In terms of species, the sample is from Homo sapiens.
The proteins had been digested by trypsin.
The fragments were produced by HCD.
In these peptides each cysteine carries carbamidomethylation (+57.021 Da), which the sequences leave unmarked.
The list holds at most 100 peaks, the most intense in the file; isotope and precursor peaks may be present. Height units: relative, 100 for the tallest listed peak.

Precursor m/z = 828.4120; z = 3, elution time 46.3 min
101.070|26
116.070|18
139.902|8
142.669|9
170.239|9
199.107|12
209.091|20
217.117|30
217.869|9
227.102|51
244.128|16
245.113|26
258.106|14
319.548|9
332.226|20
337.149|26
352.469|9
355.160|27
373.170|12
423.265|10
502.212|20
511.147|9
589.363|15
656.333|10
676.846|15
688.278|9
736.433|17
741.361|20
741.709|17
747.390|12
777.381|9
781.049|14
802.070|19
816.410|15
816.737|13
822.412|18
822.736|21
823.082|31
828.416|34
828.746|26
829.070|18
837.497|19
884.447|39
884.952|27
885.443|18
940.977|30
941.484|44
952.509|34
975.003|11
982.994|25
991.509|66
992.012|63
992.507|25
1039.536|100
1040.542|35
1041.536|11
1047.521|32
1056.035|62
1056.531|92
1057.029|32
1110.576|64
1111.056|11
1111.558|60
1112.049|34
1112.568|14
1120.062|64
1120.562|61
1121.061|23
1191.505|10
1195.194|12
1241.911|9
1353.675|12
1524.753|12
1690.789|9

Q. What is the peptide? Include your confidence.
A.
* (+42.01)-TTQETIDKTANQASDTFSGIGKK (confidence 0.99)

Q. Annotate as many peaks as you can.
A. y3 = 332.226, y6 = 589.363, y7 = 736.433, y9 = 952.509, y10 = 1039.536, y11 = 1110.576, y13^2 = 676.846, y15 = 1524.753, y17^2 = 884.447, y18^2 = 940.977, y19^2 = 991.509, y20^2 = 1056.035, y21^2 = 1120.062, b2 = 245.113, b3 = 373.170, b4 = 502.212, y19-17^2 = 982.994, y20-17^2 = 1047.521, y21-18^2 = 1111.056, y21-17^2 = 1111.558, b2-18 = 227.102, b3-18 = 355.160, a1 = 116.070, a2 = 217.117, prec-18^3 = 822.412, prec^3 = 828.416, int DK = 244.128, int QE = 258.106, Imm-Q = 101.070, prec^3 13C = 828.746, y17^2 13C = 884.952, y18^2 13C = 941.484, y19^2 13C = 992.012, y19^2 13C2 = 992.507, y10 13C = 1040.542, y20^2 13C = 1056.531, y20^2 13C2 = 1057.029, y21^2 13C = 1120.562, y21^2 13C2 = 1121.061

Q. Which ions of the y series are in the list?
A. y3, y6, y7, y9, y10, y11, y13, y15, y17, y18, y19, y20 and y21.

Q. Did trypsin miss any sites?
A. No cut occurred after K8 and K22, so the count is 2.

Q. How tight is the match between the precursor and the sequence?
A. Calculated m/z: 828.4135; error: -1.8 ppm.

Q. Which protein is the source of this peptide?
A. Adipogenesis regulatory factor (ADIRF, Q15847), residues 49 to 71.